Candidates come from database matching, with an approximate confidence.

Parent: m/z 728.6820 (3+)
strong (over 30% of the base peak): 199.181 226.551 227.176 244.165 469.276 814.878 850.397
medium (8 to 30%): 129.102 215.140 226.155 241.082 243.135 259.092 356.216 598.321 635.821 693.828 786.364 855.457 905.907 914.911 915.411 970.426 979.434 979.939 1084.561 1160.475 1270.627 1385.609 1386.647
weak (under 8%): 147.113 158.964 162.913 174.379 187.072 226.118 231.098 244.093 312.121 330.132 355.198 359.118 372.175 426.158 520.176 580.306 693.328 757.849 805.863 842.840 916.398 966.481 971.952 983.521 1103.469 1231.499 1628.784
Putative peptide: LLEEAGGEDGETQKEEPQPK (99%)
Chemical formula: C91H146N24O38
Theoretical neutral mass: 2183.0230 Da
Matched intensity: 79%
Bonds covered: 15 of 19
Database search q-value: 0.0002
Precursor neutral mass: 2183.024 Da
Ion assignments: 147.113 y1, 244.165 y2, 469.276 y4, 598.321 y5, 855.457 y7, 983.521 y8, 1084.561 y9, 1270.627 y11, 635.821 y11++, 693.328 y12++, 757.849 y13++, 786.364 y14++, 814.878 y15++, 850.397 y16++, 914.911 y17++, 979.434 y18++, 227.176 b2, 356.216 b3, 129.102 y1-H2O, 226.155 y2-H2O, 355.198 y3-NH3, 580.306 y5-H2O, 966.481 y8-NH3, 805.863 y15-H2O++, 905.907 y17-H2O++, 970.426 y18-H2O++, 199.181 a2, 187.072 internal GE, 215.140 internal LE-CO, 226.118 internal PQ, 231.098 internal ET, 241.082 internal EE-H2O, 243.135 internal LE, 244.093 internal GGE, 259.092 internal EE, 312.121 internal EEA-H2O, 330.132 internal EEA, 359.118 internal GGED, 372.175 internal LEE, 979.939 y18++ 13C

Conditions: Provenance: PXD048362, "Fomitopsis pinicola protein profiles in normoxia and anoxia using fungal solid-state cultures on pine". Origin (species): Fomitopsis pinicola. Shotgun proteomics compared the brown-rot fungus Fomitopsis pinicola grown in solid-state culture on pine wood under normoxia (air) and anoxia (nitrogen). The aim was to characterise the molecular changes, including wood-degrading enzymes, induced by each atmosphere. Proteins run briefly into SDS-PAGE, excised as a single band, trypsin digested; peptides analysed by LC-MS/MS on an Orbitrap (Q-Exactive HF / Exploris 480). Digestion: trypsin. Instrument = Orbitrap Exploris 480.